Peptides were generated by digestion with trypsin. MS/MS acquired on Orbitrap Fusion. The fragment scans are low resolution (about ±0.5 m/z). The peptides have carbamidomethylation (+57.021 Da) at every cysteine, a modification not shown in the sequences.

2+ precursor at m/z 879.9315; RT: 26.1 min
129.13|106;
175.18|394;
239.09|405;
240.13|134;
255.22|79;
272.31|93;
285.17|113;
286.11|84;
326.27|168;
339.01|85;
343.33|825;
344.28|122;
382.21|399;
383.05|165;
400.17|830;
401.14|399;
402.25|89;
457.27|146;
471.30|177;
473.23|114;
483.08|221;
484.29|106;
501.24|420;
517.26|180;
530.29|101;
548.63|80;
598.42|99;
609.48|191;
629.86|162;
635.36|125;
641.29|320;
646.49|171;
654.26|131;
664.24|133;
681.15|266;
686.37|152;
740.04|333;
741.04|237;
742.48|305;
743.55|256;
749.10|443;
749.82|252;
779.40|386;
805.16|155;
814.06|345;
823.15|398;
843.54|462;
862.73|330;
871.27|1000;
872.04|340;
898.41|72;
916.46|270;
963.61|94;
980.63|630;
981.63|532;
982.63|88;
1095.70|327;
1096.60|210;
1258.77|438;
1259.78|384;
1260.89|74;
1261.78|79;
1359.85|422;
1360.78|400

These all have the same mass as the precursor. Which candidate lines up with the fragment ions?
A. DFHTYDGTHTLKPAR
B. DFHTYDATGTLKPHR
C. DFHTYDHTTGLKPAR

Answer: C
The b and y ion matches total 14 for A, 12 for B and 18 for C.

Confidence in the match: 99%
Fragment matches: precursor-18^2 = 871.27 | b(3) = 400.17 | y(3) = 343.33 | y(9) = 980.63 | y(8) = 843.54 | y(13)^2 = 749.10 | y(11) = 1258.77 | y(12) = 1359.85 | b(4) = 501.24 | y(12)+i = 1360.78 | b(3)-18 = 382.21 | y(1) = 175.18 | b(6) = 779.40 | y(11)+i = 1259.78 | y(10) = 1095.70 | y(6) = 641.29 | y(7) = 742.48 | b(7) = 916.46 | y(10)+i = 1096.60 | y(4) = 471.30 | y(3)-17 = 326.27 | y(11)^2 = 629.86 | b(5) = 664.24 | a(4) = 473.23 | y(9)-17 = 963.61 | y(10)^2 = 548.63 | b(7)-18 = 898.41